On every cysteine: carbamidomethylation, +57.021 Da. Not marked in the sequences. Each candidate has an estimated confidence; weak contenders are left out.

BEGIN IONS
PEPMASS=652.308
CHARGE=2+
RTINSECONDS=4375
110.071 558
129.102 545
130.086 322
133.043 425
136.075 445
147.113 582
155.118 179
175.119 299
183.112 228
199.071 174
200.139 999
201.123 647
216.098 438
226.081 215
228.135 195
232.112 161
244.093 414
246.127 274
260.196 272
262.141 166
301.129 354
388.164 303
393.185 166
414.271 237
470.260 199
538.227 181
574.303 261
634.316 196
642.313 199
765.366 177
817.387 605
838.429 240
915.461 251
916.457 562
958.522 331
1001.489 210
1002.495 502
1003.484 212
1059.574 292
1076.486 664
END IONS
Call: NLCVNECGPLK
Confidence in the match: near certain
PTMs: only the fixed ones
Molecular formula: C53H90N16O18S2
Intensity explained: 44%
Cleavages seen: 7 of 10
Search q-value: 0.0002
Protein's organism: Mus musculus
Measured neutral mass: 1302.601 Da
Residues the ladder does not order: N1-L2, N5-E6, G8-P9
Fragment ions: 200.139 -> a2; 1076.486 -> y9; 817.387 -> y7; 147.113 -> y1; 916.457 -> y8; 129.102 -> y1-H2O; 133.043 -> Imm-C(cam); 130.086 -> y1-NH3; 388.164 -> b3; 260.196 -> y2; 574.303 -> y5; 414.271 -> y4; 228.135 -> b2

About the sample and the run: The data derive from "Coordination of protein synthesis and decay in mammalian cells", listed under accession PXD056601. Sample: Mus musculus. The sample was digested using trypsin. Note that the data were acquired on Orbitrap Exploris 480 with HCD fragmentation.